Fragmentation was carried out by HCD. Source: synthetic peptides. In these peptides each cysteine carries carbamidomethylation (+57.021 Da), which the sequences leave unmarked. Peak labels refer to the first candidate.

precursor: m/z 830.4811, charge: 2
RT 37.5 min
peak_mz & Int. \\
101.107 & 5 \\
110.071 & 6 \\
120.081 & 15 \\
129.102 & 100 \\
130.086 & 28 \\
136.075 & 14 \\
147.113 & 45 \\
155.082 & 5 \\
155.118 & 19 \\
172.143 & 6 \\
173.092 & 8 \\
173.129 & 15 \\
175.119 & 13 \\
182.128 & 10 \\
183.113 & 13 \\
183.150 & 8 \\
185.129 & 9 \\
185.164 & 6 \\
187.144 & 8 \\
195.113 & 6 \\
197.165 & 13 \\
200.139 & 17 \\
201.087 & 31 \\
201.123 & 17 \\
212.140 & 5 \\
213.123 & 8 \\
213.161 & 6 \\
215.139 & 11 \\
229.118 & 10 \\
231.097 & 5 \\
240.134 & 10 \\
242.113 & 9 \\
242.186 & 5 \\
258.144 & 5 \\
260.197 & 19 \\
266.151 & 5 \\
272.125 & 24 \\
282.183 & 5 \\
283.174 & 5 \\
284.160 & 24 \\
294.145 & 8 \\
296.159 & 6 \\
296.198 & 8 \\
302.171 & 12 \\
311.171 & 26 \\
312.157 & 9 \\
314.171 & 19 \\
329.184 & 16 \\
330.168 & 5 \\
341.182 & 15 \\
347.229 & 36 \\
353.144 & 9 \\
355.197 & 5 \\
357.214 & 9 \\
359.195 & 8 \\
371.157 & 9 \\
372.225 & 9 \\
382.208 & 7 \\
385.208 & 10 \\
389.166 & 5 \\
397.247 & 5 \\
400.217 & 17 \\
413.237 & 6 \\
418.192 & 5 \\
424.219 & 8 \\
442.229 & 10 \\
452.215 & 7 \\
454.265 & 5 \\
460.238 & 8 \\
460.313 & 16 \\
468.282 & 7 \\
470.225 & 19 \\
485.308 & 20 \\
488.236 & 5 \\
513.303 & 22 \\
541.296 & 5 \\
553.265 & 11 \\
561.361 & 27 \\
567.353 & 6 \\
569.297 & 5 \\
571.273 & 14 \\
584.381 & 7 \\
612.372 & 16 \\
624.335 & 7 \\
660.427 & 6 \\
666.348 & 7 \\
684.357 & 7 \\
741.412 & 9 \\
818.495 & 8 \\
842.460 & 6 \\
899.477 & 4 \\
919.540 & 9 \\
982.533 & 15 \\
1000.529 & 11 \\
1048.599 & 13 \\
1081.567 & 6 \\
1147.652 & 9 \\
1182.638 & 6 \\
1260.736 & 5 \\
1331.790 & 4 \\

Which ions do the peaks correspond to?
147.113 -> y1 +K; 260.197 -> y2 +I; 347.229 -> y3 +S; 460.313 -> y4 +L; 561.361 -> y5 +T; 660.427 -> y6 +V; 818.495 -> y8 +GT; 919.540 -> y9 +T; 1048.599 -> y10 +E; 1147.652 -> y11 +V; 1260.736 -> y12 +L; 1331.790 -> y13 +A; 200.139 -> b2 +KA; 329.184 -> b3 +E; 400.217 -> b4 +A; 513.303 -> b5 +L; 612.372 -> b6 +V; 741.412 -> b7 +E; 842.460 -> b8 +T; 899.477 -> b9 +G; 1000.529 -> b10 +T; 129.102 -> y1-H2O; 130.086 -> y1-NH3; 242.186 -> y2-H2O; 182.128 -> b2-H2O; 183.113 -> b2-NH3; 311.171 -> b3-H2O; 312.157 -> b3-NH3; 382.208 -> b4-H2O; 541.296 -> b11-H2O^2; 1182.638 -> b12-H2O; 101.107 -> a1; 172.143 -> a2; 372.225 -> a4; 485.308 -> a5; 240.134 -> internal-GTV-H2O; 258.144 -> internal-GTV; 272.125 -> internal-AEA; 284.160 -> internal-TVT-H2O; 296.159 -> internal-EAL-H2O; 302.171 -> internal-TVT; 314.171 -> internal-EAL; 330.168 -> internal-VET; 359.195 -> internal-TGTV; 385.208 -> internal-AEAL; 389.166 -> internal-ETGT; 413.237 -> internal-EALV

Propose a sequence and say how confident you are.
KAEALVETGTVTLSIK
Confidence: almost certain, 99%

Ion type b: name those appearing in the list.
b2, b3, b4, b5, b6, b7, b8, b9 and b10.

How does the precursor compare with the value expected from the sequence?
m/z calculated: 830.4800. Resulting error: +1.3 ppm.

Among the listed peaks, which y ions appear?
y1, y2, y3, y4, y5, y6, y8, y9, y10, y11, y12 and y13.

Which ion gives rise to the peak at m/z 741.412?
m/z 741.412 is b7: the first 7 residues (KAEALVE), charge 1+.